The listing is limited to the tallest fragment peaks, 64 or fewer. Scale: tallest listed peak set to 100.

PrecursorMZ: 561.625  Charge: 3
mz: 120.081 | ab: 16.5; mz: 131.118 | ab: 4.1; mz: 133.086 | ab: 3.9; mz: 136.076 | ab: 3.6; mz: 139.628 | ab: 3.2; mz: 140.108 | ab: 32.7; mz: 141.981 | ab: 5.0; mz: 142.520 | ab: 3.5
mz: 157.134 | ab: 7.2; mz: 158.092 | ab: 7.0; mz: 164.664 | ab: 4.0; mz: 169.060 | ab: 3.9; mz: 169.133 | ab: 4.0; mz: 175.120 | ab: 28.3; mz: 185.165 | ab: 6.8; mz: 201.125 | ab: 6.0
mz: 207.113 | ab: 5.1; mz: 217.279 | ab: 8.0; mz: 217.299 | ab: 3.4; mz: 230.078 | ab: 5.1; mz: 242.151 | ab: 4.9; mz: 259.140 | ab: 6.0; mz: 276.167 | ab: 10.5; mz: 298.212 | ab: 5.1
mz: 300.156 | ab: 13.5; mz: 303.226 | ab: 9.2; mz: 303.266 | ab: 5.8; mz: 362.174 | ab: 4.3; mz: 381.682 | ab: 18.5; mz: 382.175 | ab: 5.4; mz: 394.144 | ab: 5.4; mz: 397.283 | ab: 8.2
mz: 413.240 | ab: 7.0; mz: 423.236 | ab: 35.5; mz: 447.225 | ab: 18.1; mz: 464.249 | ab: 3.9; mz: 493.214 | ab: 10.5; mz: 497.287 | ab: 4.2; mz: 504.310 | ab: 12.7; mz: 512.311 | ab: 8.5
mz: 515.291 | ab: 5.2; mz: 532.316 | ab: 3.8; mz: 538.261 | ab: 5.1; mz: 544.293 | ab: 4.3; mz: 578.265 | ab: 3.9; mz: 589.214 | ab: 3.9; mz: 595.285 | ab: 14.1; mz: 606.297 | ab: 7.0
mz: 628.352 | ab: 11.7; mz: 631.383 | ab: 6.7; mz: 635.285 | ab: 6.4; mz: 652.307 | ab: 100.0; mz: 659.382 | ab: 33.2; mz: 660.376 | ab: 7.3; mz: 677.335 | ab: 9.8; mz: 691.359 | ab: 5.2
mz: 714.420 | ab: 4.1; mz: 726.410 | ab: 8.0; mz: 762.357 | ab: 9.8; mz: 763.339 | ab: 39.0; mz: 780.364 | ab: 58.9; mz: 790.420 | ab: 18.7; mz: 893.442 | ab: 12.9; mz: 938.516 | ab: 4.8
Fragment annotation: 120.081 imm F | 158.092 y1-NH3+ | 175.120 y1+ | 185.165 a2+ | 230.078 int GGD | 242.151 int IQ | 259.140 y2-NH3+ | 276.167 y2+ | 298.212 int IK(+56.03) | 300.156 int K(+56.03)D | 381.682 y7-H2O++ | 382.175 y7-NH3++ | 394.144 int DFM | 397.283 b3+ | 413.240 int IK(+56.03)D | 423.236 y3+ | 447.225 y8++ | 512.311 b4+ | 538.261 y4+ | 578.265 y5-NH3+ | 595.285 y5+ | 631.383 a5+ | 635.285 y6-NH3+ | 652.307 y6+ | 659.382 b5+ | 762.357 y7-H2O+ | 763.339 y7-NH3+ | 780.364 y7+ | 790.420 b6+ | 893.442 y8+
Leading candidate: VIK(+56.03)DFMIQGGDFTR
Confidence: 90%
Elemental formula: C76H119N19O22S
Explained intensity: 70%
Bonds covered: 11 of 13
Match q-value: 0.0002
Protein match: Peptidyl-prolyl cis-trans isomerase B (PPIB, P23284)
Organism: Homo sapiens
Precursor neutral mass: 1681.853 Da
Residues the ladder does not order: V1-K3

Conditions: Origin (species): Homo sapiens. The sample: strain: U2OS; material: cells (histone gel bands from total extract). Digestion enzyme: trypsin. Fragmentation was carried out by HCD, with Q Exactive HF as the instrument.